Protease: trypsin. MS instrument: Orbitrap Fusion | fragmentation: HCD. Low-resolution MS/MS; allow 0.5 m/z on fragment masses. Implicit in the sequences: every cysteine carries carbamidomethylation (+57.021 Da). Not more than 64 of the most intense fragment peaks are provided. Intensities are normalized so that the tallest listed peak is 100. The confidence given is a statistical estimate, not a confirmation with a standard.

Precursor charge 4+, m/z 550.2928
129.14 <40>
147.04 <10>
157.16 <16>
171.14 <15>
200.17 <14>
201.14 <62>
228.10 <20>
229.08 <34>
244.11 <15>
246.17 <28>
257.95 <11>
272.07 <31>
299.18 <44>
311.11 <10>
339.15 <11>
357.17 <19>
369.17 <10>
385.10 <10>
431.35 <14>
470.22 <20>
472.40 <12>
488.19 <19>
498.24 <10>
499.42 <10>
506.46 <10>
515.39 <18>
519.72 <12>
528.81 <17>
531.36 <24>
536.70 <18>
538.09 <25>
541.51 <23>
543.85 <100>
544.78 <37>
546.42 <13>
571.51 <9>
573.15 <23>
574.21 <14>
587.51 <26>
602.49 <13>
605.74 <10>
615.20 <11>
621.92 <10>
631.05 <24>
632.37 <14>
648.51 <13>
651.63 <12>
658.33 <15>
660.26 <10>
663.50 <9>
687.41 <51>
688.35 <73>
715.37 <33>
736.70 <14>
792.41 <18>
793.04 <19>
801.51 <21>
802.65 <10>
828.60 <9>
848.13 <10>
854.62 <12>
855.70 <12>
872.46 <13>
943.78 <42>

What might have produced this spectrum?
1. DLLGAQQVLDSDHFGLDKVK (99%)

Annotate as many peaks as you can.
y1-H2O 129.14; y1 147.04; a2 201.14; b2 229.08; y2 246.17; b5 470.22; y8++ or y4-NH3 472.40; y10++ 573.15; y5 602.49; y11++ 631.05; y12++ 687.41; b16++ 855.70; y8 943.78